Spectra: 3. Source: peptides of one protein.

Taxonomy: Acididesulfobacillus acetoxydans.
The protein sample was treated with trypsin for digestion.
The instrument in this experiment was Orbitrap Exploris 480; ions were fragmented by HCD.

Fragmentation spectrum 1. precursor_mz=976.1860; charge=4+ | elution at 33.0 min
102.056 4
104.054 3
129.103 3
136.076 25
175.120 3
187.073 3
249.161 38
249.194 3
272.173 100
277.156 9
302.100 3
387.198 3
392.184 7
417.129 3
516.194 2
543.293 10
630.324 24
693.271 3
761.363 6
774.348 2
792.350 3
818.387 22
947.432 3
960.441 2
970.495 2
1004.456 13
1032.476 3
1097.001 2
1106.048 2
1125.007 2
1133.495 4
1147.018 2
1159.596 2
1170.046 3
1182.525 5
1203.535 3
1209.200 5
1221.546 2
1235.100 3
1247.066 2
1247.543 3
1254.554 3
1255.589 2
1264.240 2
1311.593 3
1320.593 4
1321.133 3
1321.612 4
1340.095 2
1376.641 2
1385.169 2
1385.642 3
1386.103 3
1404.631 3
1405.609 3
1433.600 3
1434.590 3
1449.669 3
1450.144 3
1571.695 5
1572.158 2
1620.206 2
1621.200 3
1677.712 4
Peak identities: 175.120 is y1 +R, 272.173 is y2 +P, 387.198 is y3 +D, 543.293 is y5 +GV, 630.324 is y6 +S, 761.363 is y7 +M, 818.387 is y8 +G, 947.432 is y9 +E, 1004.456 is y10 +G, 1133.495 is y11 +E, 1434.590 is y14 +GDE, 1209.200 is y33+++, 277.156 is b2 +LY, 392.184 is b3 +D, 693.271 is b6 +GED, 792.350 is b7 +V, 1170.046 is b20++, 1320.593 is b23++ +EGD, 1311.593 is b23-H2O++, 249.161 is a2, 187.073 is int GE, 302.100 is int DGE, 417.129 is int DGED, 102.056 is imm E, 104.054 is imm M, 136.076 is imm Y
Rank 1: LYDGEDVEGFNQKDLKDLMQEGDEEGEGMSGVDPR
Probability: 99%
Next best: none in contention

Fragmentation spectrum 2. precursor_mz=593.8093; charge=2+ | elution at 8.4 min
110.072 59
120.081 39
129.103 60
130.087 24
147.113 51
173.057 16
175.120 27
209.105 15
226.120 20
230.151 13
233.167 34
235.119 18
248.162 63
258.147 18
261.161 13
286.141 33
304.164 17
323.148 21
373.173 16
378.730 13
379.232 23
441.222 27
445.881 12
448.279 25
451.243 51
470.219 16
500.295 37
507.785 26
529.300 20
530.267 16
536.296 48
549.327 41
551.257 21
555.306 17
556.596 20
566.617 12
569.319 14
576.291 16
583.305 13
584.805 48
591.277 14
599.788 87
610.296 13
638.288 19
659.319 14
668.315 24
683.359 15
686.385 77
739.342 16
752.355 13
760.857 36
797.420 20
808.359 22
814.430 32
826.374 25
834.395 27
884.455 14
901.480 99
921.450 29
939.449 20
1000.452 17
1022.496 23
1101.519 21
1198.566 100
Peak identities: 147.113 is y1 +K, 248.162 is y2 +T, 448.279 is y4 +SI, 549.327 is y5 +T, 686.385 is y6 +H, 901.480 is y8 +SQ, 451.243 is y8++, 507.785 is y9++ +L, 536.296 is y10++ +G, 173.057 is b2 +DG, 286.141 is b3 +L, 373.173 is b4 +S, 638.288 is b6 +QH, 739.342 is b7 +T, 826.374 is b8 +S, 939.449 is b9 +I, 129.103 is y1-H2O, 130.087 is y1-NH3, 230.151 is y2-H2O, 797.420 is y7-NH3, 884.455 is y8-NH3, 808.359 is b8-H2O, 921.450 is b9-H2O, 1022.496 is b10-H2O, 258.147 is a3, 610.296 is a6, 584.805 is precursor-H2O++, 110.072 is imm H
Rank 1: DGLSQHTSITK
Probability: 99%
Next best: none in contention
Likely also present: LFNAHPTGEMNKHER/3 at m/z 594.29, with 175.120 is y1, 261.161 is b2, 304.164 is y2, 441.222 is y3, 569.319 is y4, 583.305 is b5, 683.359 is y5, 1101.519 is y9, 1198.566 is y10

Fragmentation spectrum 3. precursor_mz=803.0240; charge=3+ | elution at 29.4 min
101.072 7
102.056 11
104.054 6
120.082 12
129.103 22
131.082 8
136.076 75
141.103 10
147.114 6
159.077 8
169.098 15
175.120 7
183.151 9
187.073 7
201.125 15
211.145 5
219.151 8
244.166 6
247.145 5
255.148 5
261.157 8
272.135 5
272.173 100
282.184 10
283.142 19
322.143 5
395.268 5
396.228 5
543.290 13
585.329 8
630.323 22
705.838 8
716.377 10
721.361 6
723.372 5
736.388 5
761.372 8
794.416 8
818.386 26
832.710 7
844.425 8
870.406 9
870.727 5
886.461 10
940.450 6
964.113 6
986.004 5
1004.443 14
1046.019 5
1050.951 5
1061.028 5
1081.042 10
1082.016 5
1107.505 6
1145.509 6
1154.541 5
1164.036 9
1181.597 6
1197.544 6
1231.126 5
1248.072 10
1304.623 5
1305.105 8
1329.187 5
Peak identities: 175.120 is y1 +R, 272.173 is y2 +P, 543.290 is y5 +GVD, 630.323 is y6 +S, 761.372 is y7 +M, 818.386 is y8 +G, 1004.443 is y10 +GE, 585.329 is b5, 716.377 is b6 +M, 844.425 is b7 +Q, 1145.509 is b10 +EGD, 255.148 is y2-NH3, 201.125 is a2, 101.072 is imm Q, 102.056 is imm E, 104.054 is imm M
Rank 1: DLKDLMQEGDEEGEGMSGVDPR
Probability: 99%
Next best: none in contention

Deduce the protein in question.
PrkA serine protein kinase C-terminal domain (DEACI_1900, A0A8S0XBH5).

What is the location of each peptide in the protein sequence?
LYDGEDVEGFNQKDLKDLMQEGDEEGEGMSGVDPR (380-414), DLKDLMQEGDEEGEGMSGVDPR (393-414), DGLSQHTSITK (443-453).

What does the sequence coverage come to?
Residues covered: 46; residues in the protein: 633; coverage: 7%.